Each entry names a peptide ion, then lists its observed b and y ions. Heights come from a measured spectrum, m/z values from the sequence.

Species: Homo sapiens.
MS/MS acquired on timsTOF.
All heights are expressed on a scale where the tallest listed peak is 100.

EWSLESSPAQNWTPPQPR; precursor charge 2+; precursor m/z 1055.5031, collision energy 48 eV
272.172	29	y_2
400.230	77	y_3
403.161	68	b_3
497.283	88	y_4
516.245	55	b_4
594.336	78	y_5
645.288	73	b_5
695.383	68	y_6
732.320	41	b_6
819.352	100	b_7
881.463	46	y_7
987.442	51	b_9
995.506	41	y_8
1115.500	34	b_10
1123.564	41	y_9
1229.543	26	b_11
1291.654	36	y_11
1378.686	19	y_12
1465.718	44	y_13
1516.670	60	b_13

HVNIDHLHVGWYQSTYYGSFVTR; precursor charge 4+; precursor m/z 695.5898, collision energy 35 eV
237.135	74	b_2
358.677	27	b_6(2+)
464.262	56	b_4
483.749	25	b_8(2+)
522.303	75	y_4
561.794	82	b_10(2+)
609.336	49	y_5
654.833	72	b_11(2+)
666.357	56	y_6
736.365	50	b_12(2+)
800.394	72	b_13(2+)
829.420	96	y_7
829.432	37	b_7
843.910	100	b_14(2+)
966.490	13	b_8
975.966	48	b_16(2+)
992.484	11	y_8
1057.498	12	b_17(2+)
1093.531	36	y_9
1129.524	14	b_19(2+)
1180.563	9	y_10

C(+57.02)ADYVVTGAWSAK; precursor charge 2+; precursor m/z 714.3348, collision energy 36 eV
232.075	10	b_2
305.182	9	y_3
347.102	60	b_3
491.261	44	y_4
510.165	47	b_4
562.298	6	y_5
609.234	43	b_5
619.320	33	y_6
708.302	5	b_6
720.367	62	y_7
809.350	3	b_7
819.436	100	y_8
918.504	41	y_9
937.408	4	b_9
1081.568	18	y_10
1196.595	26	y_11
1267.632	10	y_12

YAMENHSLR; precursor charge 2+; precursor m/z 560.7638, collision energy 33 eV
288.203	5	y_2
366.148	34	b_3
375.235	38	y_3
512.294	100	y_4
626.337	54	y_5
746.293	41	b_6
755.379	86	y_6
833.325	22	b_7
886.420	40	y_7
957.457	33	y_8

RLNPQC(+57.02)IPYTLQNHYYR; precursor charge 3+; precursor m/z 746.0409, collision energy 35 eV
384.235	37	b_3
385.192	55	b_6(2+)
441.734	47	b_7(2+)
497.249	70	y_7(2+)
547.773	35	y_8(2+)
609.347	11	b_5
677.831	28	y_10(2+)
752.347	19	y_5
769.377	20	b_6
880.406	23	y_6
882.461	50	b_7
949.970	100	b_15(2+)
993.490	35	y_7
1094.538	15	y_8
1142.578	12	b_9
1257.601	47	y_9
1354.654	40	y_10

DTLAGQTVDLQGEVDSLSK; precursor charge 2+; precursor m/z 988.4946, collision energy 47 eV
347.229	50	y_3
549.288	100	y_5
586.283	52	b_6
648.356	27	y_6
687.331	40	b_7
777.399	7	y_7
786.399	8	b_8
962.479	16	y_9
1190.590	57	y_11
1289.658	50	y_12

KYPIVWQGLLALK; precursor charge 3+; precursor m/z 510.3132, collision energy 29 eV
251.655	8	b_4(2+)
502.302	100	b_4
601.371	65	b_5
614.424	52	y_6
742.482	63	y_7

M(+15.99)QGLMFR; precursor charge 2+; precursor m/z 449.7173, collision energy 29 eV
322.187	45	y_2
333.123	19	b_3
446.207	11	b_4
453.228	48	y_3
566.312	25	y_4
623.333	100	y_5
751.392	24	y_6

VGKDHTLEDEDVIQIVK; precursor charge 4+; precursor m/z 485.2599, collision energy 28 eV
246.181	64	y_2
359.265	89	y_3
487.324	63	y_4
498.243	88	b_9(2+)
537.278	74	b_5
562.765	38	b_10(2+)
594.311	69	y_10(2+)
600.408	66	y_5
620.278	100	b_11(2+)
638.326	56	b_6
699.476	90	y_6
751.410	42	b_7
880.452	66	b_8
995.479	50	b_9
1239.549	39	b_11
1338.617	42	b_12

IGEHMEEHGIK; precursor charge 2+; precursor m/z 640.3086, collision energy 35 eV
260.197	89	y_2
317.218	24	y_3
437.214	100	b_4
454.277	16	y_4
568.255	56	b_5
583.320	83	y_5
697.297	52	b_6
712.362	68	y_6
826.340	61	b_7
843.403	35	y_7
963.399	41	b_8
980.462	43	y_8
1020.420	26	b_9
1109.504	7	y_9
1133.504	8	b_10
1166.526	21	y_10

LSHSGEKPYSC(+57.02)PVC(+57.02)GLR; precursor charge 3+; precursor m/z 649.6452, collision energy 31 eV
338.182	42	b_3
345.224	59	y_3
431.207	69	y_7(2+)
482.236	50	b_5
505.255	67	y_4
543.764	55	b_10(2+)
604.324	56	y_5
611.278	34	b_6
623.780	100	b_11(2+)
668.829	45	y_11(2+)
701.376	44	y_6
739.373	58	b_7
761.861	77	y_13(2+)
805.377	76	y_14(2+)
861.407	37	y_7
873.906	77	y_15(2+)
948.439	46	y_8
1111.502	18	y_9
1208.555	25	y_10